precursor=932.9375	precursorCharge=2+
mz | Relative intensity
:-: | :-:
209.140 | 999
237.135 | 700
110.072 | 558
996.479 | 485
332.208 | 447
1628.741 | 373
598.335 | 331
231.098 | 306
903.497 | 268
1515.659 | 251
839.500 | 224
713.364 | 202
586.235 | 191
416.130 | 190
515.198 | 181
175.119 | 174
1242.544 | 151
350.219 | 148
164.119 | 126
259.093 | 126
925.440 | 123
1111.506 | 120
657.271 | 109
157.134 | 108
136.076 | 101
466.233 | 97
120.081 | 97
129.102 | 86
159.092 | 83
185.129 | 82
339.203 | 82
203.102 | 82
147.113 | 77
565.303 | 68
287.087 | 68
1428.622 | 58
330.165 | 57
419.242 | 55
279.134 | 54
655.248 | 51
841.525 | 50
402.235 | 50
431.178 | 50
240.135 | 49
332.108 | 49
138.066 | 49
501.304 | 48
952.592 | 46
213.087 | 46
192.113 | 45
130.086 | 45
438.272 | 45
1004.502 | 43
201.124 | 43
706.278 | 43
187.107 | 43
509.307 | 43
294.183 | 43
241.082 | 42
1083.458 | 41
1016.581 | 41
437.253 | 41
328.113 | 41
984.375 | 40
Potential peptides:
1. HVISWMDAPDDLYFR | very high, 99%
PTMs: none | Formula: C86H121N21O24S | Calculated monoisotopic mass: 1863.8614 Da | Intensity explained: 61% | Cleavages seen: 10 of 14 | Order not fixed by the main ion series: H1-V2, P9-D10, L12-F14
Fragment ions:
mz,ion
110.072,imm H
120.081,imm F
136.076,imm Y
159.092,imm W
175.119,y1
201.124,internal IS
209.140,a2
213.087,internal PD
237.135,b2
328.113,internal PDD
332.208,b3-H2O
350.219,b3
419.242,b4-H2O
437.253,b4
598.335,y4
713.364,y5
925.440,y7
996.479,y8
1111.506,y9
1242.544,y10
1428.622,y11
1515.659,y12
1628.741,y13

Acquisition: The study covers Spodoptera frugiperda and Trichoplusia ni. Proteins were proteolysed with trypsin. The software merged each recognised isotope cluster into one peak at charge 1.